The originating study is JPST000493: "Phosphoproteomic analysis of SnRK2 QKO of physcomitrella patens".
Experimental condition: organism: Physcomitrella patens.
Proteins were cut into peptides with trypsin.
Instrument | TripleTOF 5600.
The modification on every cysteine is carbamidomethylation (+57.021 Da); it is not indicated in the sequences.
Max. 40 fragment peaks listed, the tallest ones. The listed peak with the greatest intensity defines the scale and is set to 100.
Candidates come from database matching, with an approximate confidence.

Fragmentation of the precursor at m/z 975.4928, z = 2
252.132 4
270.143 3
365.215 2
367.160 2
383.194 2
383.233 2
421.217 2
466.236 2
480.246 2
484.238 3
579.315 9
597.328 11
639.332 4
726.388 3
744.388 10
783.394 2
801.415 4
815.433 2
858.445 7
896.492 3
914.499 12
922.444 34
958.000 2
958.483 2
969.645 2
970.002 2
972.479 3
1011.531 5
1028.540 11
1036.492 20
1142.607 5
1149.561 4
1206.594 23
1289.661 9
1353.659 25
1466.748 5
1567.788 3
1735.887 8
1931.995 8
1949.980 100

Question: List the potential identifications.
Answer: VDPATIFGLNPGEAFM[Oxidation]VR
Match probability: 99%

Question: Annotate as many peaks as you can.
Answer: 421.217 = y3, 639.332 = y5, 922.444 = y8, 1036.492 = y9, 1149.561 = y10, 1206.594 = y11, 1353.659 = y12, 1466.748 = y13, 1567.788 = y14, 1735.887 = y16, 383.194 = b4, 484.238 = b5, 597.328 = b6, 744.388 = b7, 801.415 = b8, 914.499 = b9, 1028.540 = b10, 858.445 = y8-CH4SO, 1289.661 = y12-CH4SO, 466.236 = b5-H2O, 579.315 = b6-H2O, 726.388 = b7-H2O, 783.394 = b8-H2O, 896.492 = b9-H2O, 1011.531 = b10-NH3, 1949.980 = p, 270.143 = internal PAT

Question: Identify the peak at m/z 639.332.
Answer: m/z 639.332 = y5; the last 5 residues (AFMVR), charge 1+.